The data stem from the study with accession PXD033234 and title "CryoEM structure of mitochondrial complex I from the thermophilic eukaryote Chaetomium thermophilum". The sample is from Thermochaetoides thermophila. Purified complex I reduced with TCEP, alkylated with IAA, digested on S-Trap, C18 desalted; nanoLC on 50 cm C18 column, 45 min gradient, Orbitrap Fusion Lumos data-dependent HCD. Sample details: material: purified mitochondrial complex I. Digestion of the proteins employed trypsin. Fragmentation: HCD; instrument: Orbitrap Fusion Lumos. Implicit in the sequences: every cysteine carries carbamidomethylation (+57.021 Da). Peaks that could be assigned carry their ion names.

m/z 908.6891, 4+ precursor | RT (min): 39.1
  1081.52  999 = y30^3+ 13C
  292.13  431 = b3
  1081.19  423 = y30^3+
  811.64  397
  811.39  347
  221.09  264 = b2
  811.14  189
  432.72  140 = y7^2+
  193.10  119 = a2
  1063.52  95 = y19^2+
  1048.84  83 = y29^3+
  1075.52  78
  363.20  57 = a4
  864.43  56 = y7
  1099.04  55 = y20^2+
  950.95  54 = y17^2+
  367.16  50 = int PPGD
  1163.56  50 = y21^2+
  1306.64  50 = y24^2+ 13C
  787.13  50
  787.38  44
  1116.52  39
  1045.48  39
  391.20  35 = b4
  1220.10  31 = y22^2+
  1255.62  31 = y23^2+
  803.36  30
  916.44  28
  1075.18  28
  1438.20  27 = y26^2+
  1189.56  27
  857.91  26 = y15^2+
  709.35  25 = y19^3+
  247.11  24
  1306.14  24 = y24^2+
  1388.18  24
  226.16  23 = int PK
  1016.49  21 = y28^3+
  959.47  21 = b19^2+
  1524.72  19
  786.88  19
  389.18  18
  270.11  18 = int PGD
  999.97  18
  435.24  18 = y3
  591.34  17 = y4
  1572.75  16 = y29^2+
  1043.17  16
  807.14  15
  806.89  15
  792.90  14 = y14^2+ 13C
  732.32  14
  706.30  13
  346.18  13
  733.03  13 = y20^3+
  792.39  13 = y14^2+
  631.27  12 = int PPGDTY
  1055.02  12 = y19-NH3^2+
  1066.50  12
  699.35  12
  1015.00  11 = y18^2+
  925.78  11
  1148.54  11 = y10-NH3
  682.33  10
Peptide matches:
1. GYAVPPGDTYTAIEAPKGEMGVYVVSDGSERPYR (0.99)
Elemental formula: C161H243N41O53S | Theoretical neutral mass: 3630.7301 Da | Mass error: -0.8 ppm | Share of listed intensity explained: 68% | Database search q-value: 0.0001 | Source protein: NADH-ubiquinone oxidoreductase 49 kDa subunit-like protein (CTHT_0057080, G0SCG0) | Protein positions: 431-464 | Neutral mass: 3630.727 Da